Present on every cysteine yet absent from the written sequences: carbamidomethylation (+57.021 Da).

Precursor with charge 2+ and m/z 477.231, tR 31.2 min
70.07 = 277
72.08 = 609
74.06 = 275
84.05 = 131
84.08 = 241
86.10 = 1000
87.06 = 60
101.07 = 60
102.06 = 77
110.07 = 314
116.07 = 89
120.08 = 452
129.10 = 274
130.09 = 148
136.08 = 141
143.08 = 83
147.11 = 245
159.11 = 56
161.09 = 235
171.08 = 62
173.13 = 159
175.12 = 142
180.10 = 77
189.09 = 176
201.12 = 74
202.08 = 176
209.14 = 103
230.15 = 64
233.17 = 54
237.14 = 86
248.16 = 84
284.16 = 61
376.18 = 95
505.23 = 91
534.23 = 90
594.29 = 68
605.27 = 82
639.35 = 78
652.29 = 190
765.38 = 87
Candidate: TSLFENDK 0.99
Monoisotopic mass: 952.4502 Da
Backbone bonds with an ion: 5 of 7
Stretches of unproven order: T1-S2, N6-D7
Ions assigned:
74.06	a1
84.05	immonium E-H2O
84.08	immonium K-NH3
86.10	immonium L/I
87.06	immonium N
102.06	immonium E
120.08	immonium F
129.10	y1-H2O
130.09	y1-NH3
147.11	y1
161.09	a2
171.08	b2-H2O
173.13	internal SL-CO
189.09	b2
201.12	internal SL
284.16	b3-H2O
376.18	y3
505.23	y4
652.29	y5
765.38	y6

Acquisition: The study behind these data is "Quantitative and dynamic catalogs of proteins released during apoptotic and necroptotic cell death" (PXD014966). The sample was taken from Homo sapiens. Proteolytic enzyme: trypsin. Fragmentation mode: HCD.